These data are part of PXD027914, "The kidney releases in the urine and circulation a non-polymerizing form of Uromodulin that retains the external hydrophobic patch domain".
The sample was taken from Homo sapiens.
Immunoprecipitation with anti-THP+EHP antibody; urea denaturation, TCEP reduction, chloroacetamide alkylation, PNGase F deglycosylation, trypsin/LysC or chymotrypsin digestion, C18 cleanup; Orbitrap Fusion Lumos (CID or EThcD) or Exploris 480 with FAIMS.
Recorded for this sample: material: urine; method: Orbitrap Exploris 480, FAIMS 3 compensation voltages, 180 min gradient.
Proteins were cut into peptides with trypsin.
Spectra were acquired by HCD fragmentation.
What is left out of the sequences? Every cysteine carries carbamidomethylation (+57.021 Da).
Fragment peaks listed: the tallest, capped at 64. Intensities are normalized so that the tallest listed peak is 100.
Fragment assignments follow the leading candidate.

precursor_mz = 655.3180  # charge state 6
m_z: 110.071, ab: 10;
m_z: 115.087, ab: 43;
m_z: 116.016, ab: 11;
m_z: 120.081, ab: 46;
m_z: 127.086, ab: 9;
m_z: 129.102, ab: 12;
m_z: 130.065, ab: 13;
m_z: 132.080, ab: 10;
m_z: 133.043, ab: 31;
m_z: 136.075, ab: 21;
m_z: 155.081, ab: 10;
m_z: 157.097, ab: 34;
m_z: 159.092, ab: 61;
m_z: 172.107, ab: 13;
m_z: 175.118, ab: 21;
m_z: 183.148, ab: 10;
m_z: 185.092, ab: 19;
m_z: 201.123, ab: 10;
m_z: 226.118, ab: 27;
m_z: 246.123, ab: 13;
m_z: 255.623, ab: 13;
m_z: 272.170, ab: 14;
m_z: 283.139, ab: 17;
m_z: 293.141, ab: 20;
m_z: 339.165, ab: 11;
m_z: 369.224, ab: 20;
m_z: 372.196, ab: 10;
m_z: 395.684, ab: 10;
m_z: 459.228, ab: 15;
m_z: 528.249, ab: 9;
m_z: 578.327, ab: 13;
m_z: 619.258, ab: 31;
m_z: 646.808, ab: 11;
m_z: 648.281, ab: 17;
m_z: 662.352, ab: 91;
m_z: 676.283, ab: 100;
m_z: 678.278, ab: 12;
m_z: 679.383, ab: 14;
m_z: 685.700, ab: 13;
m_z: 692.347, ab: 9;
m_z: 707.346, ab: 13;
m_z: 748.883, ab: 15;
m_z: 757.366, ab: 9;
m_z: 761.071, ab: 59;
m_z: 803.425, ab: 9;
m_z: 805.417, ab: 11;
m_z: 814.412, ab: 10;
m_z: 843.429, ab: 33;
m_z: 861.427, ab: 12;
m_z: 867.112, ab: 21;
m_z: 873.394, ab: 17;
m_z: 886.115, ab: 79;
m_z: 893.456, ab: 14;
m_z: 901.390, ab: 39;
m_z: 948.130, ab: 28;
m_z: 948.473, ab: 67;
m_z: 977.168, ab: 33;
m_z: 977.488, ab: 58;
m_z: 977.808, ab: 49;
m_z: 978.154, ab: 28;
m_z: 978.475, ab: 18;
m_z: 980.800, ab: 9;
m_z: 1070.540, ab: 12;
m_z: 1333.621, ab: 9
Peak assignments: 175.118 -> y(1) +R, 272.170 -> y(2) +P, 369.224 -> y(3) +P, 1070.540 -> y(9), 662.352 -> y(11)^2+ +PR, 893.456 -> y(15)^2+, 685.700 -> y(17)^3+ +LR, 761.071 -> y(19)^3+ +PE, 814.412 -> y(20)^3+ +C, 843.429 -> y(21)^3+ +S, 867.112 -> y(22)^3+ +A, 886.115 -> y(23)^3+ +G, 948.130 -> y(24)^3+ +W, 372.196 -> b(3) +RSQ, 459.228 -> b(4) +S, 619.258 -> b(5) +C, 676.283 -> b(6) +G, 901.390 -> b(8) +PQ, 648.281 -> a(6), 873.394 -> a(8), 127.086 -> internal-GP-28, 155.081 -> internal-GP, 157.097 -> internal-PS-28, 185.092 -> internal-PS, 226.118 -> internal-PQ, 283.139 -> internal-GPQ, 110.071 -> imm(H), 120.081 -> imm(F), 133.043 -> imm(C(cam)), 159.092 -> imm(W)
Top candidate: RSQSCGPQPSWGASCPELRPHVEPRPLPSFCPPR 99%
Formula: C169H260N54O49S3; Calculated monoisotopic mass: 3925.8675 Da; Precursor mass error: -0.8 ppm; Matched intensity: 60%; Cleavages seen: 18 of 33; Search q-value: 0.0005; Protein's organism: Homo sapiens; Neutral mass: 3925.864 Da; Order not shown by the fragments: R1-Q3, P7-Q8, P9-S10, P16-E17, L18-R19, P20-E23, P24-R25, P26-C31